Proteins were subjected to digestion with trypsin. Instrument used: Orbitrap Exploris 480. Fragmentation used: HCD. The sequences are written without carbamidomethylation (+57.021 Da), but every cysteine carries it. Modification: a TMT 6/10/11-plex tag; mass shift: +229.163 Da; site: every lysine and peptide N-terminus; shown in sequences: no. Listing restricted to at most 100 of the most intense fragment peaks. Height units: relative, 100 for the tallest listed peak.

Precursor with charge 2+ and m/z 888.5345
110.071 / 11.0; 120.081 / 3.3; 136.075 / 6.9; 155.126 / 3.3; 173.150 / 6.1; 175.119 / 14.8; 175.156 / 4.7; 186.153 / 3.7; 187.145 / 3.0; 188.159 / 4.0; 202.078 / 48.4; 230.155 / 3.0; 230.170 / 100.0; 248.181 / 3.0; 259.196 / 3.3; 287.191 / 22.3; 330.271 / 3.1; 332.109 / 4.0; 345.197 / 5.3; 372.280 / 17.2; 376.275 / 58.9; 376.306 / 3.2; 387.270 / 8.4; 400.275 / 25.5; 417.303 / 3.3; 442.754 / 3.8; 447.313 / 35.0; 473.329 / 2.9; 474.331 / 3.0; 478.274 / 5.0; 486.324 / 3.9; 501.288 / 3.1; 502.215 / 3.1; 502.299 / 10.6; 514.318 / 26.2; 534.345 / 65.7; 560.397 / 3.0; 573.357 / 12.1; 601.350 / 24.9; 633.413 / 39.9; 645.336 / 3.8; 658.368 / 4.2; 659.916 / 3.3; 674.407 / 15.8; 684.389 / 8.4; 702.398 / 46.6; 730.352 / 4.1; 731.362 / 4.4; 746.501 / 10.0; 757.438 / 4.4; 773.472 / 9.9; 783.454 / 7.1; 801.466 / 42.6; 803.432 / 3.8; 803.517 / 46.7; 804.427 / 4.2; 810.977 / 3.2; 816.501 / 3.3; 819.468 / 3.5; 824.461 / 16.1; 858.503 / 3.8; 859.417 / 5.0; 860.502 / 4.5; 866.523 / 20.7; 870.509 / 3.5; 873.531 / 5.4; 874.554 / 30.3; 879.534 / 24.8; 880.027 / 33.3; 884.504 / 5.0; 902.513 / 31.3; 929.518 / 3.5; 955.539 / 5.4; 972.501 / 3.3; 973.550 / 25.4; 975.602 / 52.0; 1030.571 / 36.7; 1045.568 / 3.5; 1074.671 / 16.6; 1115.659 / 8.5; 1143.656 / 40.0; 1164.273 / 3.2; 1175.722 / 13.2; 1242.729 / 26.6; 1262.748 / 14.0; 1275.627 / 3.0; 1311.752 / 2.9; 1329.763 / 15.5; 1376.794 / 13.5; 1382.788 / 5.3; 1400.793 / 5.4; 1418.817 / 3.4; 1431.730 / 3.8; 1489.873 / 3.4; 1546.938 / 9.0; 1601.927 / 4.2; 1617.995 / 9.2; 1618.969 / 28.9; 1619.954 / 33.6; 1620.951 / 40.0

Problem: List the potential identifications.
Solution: GLNSTVTAGIVSAK - 99%

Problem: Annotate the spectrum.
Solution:
376.275 y1
447.313 y2
534.345 y3
633.413 y4
746.501 y5
803.517 y6
874.554 y7
975.602 y8
1074.671 y9
1175.722 y10
1262.748 y11
1376.794 y12
1489.873 y13
287.191 b1
400.275 b2
514.318 b3
601.350 b4
702.398 b5
801.466 b6
902.513 b7
973.550 b8
1030.571 b9
1143.656 b10
1242.729 b11
1329.763 b12
1400.793 b13
684.389 b5-H2O
783.454 b6-H2O
884.504 b7-H2O
955.539 b8-H2O
1311.752 b12-H2O
1382.788 b13-H2O
259.196 a1
372.280 a2
486.324 a3
573.357 a4
674.407 a5
773.472 a6
1115.659 a10
879.534 parent-H2O++
880.027 parent-NH3++
230.170 cleaved tag